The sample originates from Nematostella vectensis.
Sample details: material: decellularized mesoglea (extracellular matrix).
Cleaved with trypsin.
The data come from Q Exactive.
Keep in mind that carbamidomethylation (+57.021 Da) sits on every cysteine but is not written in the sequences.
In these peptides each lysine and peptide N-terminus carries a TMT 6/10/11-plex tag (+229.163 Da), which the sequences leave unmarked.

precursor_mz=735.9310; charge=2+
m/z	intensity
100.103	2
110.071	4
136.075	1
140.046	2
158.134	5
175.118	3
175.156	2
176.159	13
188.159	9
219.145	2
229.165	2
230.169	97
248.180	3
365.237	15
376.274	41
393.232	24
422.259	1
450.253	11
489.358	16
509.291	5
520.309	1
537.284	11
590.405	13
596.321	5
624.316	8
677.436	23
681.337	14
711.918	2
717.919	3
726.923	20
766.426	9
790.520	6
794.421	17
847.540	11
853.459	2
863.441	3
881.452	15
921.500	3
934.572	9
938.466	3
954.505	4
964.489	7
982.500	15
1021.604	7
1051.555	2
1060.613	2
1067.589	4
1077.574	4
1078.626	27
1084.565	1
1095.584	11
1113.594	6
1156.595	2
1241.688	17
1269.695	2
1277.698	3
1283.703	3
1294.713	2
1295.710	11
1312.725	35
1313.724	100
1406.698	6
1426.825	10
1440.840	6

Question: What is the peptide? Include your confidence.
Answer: YGSSGLSTLK
Match probability: 0.99

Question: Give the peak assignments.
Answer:
136.075 → immonium Y
230.169 → whole tag
365.237 → a1+
376.274 → y1+
393.232 → b1+
422.259 → a2+
450.253 → b2+
489.358 → y2+
509.291 → a3+
537.284 → b3+
590.405 → y3+
596.321 → a4+
624.316 → b4+
677.436 → y4+
681.337 → b5+
726.923 → parent-H2O++
766.426 → a6+
790.520 → y5+
794.421 → b6+
847.540 → y6+
853.459 → a7+
863.441 → b7-H2O+
881.452 → b7+
934.572 → y7+
954.505 → a8+
964.489 → b8-H2O+
982.500 → b8+
1021.604 → y8+
1060.613 → y9-H2O+
1067.589 → a9+
1077.574 → b9-H2O+
1078.626 → y9+
1095.584 → b9+

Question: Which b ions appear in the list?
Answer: b1, b2, b3, b4, b5, b6, b7, b8 and b9.

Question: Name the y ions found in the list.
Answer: y1, y2, y3, y4, y5, y6, y7, y8 and y9.